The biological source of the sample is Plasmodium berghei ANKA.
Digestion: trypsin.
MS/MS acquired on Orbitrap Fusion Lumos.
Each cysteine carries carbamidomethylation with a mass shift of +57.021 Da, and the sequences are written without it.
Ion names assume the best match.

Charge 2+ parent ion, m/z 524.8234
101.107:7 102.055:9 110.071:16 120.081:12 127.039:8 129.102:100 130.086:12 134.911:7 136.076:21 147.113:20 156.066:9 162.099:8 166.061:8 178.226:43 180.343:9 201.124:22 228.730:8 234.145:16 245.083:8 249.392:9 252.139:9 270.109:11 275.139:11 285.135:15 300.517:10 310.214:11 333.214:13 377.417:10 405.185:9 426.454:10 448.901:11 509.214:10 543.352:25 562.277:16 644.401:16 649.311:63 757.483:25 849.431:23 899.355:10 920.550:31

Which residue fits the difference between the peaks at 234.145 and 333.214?
The gap comes to 99.069. The residue that fits is valine (V), residue mass 99.068.

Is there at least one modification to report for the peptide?
The answer is no.

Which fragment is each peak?
  147.113 y1 +K
  234.145 y2 +S
  333.214 y3 +V
  543.352 y5 +PL
  644.401 y6 +T
  757.483 y7 +I
  920.550 y8 +Y
  129.102 y1-H2O
  130.086 y1-NH3
  275.139 b2-NH3
  101.107 a1
  310.214 PLV internal
  136.076 immonium Y

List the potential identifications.
#1 KYITPLVSK | very high

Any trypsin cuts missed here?
n = 1; after K1.

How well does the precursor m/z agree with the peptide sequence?
m/z (calc) = 524.8237; error = -0.6 ppm.

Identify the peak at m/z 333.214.
m/z 333.214 is y3: the last 3 residues (VSK), charge 1+.

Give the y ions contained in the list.
y1, y2, y3, y5, y6, y7 and y8.